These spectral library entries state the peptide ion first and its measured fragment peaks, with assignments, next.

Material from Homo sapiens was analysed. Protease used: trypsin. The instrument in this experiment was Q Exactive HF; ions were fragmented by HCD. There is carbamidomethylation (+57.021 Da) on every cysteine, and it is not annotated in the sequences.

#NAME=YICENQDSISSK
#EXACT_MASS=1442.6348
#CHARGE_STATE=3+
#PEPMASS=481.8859
peak	peak_mz	Abundance	ion
1	120.081	286
2	129.066	85
3	129.102	354	y1-H2O
4	130.087	224	y1-NH3
5	133.043	320	imm. C(cam)
6	136.076	941	imm. Y
7	147.113	409	y1
8	173.128	120	internal-SI-CO
9	175.118	85
10	181.061	90
11	199.071	108
12	201.124	83	internal-SI
13	216.133	128	y2-H2O
14	226.082	141
15	229.937	101
16	234.145	482	y2
17	249.160	942	a2
18	262.086	161	internal-CE-CO
19	271.954	108
20	277.155	299	b2
21	289.160	70
22	290.080	270	internal-CE
23	303.166	87	y3-H2O
24	304.926	181
25	309.121	142
26	321.177	999	y3
27	347.944	148
28	386.113	76	internal-CEN-H2O
29	388.230	86
30	404.123	200	internal-CEN
31	434.261	383	y4
32	437.184	344	b3
33	521.293	566	y5
34	566.226	69	b4
35	588.346	111
36	619.295	69	y6-NH3
37	636.320	530	y6
38	700.379	82
39	718.391	73
40	747.355	84	y7-NH3
How sure: 99%

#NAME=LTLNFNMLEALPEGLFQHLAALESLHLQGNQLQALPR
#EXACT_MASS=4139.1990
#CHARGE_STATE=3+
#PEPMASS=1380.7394
peak	peak_mz	Abundance	ion
1	138.055	372
2	175.119	198	y1
3	215.139	354	b2
4	228.134	318	internal-LN
5	262.119	341	internal-NF
6	272.171	789	y2
7	310.212	251	b3-H2O
8	329.184	243	internal-TLN
9	385.256	227	y3
10	442.267	194	b4
11	456.293	261	y4
12	584.353	221	y5
13	589.337	223	b5
14	620.282	247
15	672.336	239	internal-PEGLFQ
16	686.363	258	b6-NH3
17	809.386	263
18	817.391	362	b7-NH3
19	834.417	231	b7
20	922.484	419
21	993.521	339
22	996.557	729	y9
23	1064.551	259
24	1107.592	194	y10-NH3
25	1124.620	723	y10
26	1237.696	633	y11
27	1306.674	225
28	1374.762	627	y12
29	1440.774	999	y26++
30	1487.841	231	y13
31	1488.813	239	y27-NH3++
32	1574.886	478	y14
33	1597.852	327
34	1703.915	381	y15
35	1817.025	287	y16
36	1817.993	233
37	1888.050	280	y17
38	1959.086	448	y18
39	1960.057	422
40	2072.160	219	y19
How sure: 99%

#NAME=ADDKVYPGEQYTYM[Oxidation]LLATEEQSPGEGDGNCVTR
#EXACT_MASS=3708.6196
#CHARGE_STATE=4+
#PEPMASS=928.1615
peak	peak_mz	Abundance	ion
1	129.102	183
2	136.076	276	imm. Y
3	138.055	266
4	155.081	241	internal-PG
5	168.066	137
6	175.119	167	y1
7	204.086	126
8	204.134	102
9	231.098	104	internal-TE
10	240.097	133
11	243.134	100
12	276.167	154	y2
13	284.124	367	internal-PGE
14	296.196	88
15	301.187	406
16	412.185	172	b4-H2O
17	430.188	87
18	456.171	132	internal-PGEGD
19	511.249	153	b5-H2O
20	529.262	231	b5
21	535.266	112	y4
22	575.240	164
23	581.250	489	y11++
24	658.278	89
25	692.325	468	b6
26	706.330	606	y6
27	821.355	204	y7
28	839.357	98	b14++
29	871.408	125
30	878.378	703	y8
31	975.440	132	b9
32	1007.418	213	y9
33	1064.443	502	y10
34	1083.586	146
35	1084.587	236
36	1103.498	127	b10
37	1161.496	999	y11
38	1171.610	150
39	1248.531	225	y12
40	1400.722	91
How sure: 99%